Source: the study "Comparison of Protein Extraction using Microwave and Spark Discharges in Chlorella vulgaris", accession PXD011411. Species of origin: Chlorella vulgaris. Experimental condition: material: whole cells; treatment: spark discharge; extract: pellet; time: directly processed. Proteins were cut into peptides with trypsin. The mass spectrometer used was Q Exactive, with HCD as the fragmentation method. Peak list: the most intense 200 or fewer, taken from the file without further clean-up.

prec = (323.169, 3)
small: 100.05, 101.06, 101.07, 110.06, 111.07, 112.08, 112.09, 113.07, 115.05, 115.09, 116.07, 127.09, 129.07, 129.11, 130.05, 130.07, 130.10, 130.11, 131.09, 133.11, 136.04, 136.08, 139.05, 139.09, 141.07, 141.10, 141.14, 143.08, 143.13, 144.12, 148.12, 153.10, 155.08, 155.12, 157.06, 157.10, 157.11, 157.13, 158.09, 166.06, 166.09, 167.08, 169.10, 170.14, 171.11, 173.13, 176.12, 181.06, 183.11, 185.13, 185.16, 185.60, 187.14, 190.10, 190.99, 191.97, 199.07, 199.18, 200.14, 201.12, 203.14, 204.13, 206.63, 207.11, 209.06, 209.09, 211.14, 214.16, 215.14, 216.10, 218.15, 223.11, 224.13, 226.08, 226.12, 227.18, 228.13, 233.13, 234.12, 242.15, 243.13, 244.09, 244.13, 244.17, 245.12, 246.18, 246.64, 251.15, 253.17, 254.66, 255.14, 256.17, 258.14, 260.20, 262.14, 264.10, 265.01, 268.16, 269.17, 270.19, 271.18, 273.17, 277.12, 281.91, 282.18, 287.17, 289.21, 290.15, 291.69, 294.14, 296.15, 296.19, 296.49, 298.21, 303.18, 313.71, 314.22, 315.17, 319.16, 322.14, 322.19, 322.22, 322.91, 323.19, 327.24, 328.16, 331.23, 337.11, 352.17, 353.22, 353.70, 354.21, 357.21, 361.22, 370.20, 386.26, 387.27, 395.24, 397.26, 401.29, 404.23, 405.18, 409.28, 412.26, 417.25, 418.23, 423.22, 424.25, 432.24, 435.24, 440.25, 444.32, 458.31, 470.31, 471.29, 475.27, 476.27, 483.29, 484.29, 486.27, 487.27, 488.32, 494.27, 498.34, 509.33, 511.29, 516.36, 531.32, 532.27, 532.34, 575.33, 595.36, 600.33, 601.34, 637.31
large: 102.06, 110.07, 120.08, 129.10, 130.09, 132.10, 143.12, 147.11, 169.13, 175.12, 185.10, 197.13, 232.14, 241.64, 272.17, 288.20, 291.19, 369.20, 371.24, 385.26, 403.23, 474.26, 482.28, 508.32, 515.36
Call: ENELIHGR
Confidence: strong
Modifications: none
Share of listed intensity explained: 23%
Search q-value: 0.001
Protein: Chlorophyll a-b binding protein, chloroplastic (D9Q98_009594, A0A9D4YSP2)
Position in protein: 152-159
Neutral mass: 966.485 Da
Ions assigned: 175.12 is y_1+, 110.07 is immonium H, 369.20 is y_3+, 185.10 is y_3++, 232.14 is y_2+, 241.64 is y_4++, 102.06 is a_1+, 482.28 is y_4+, 242.15 is y_4++ isotope, 158.09 is y_1-NH3+, 112.09 is immonium R-NH3, 370.20 is y_3+ isotope, 185.60 is y_3++ isotope, 226.08 is b_2-H2O+, 352.17 is y_3-NH3+, 353.70 is y_6-H2O++, 233.13 is y_4-NH3++, 595.36 is y_5+, 176.12 is y_1+ isotope, 129.11 is immonium R, 244.09 is b_2+, 483.29 is y_4+ isotope, 157.11 is y_1-H2O+, 216.10 is a_2+, 111.07 is immonium H isotope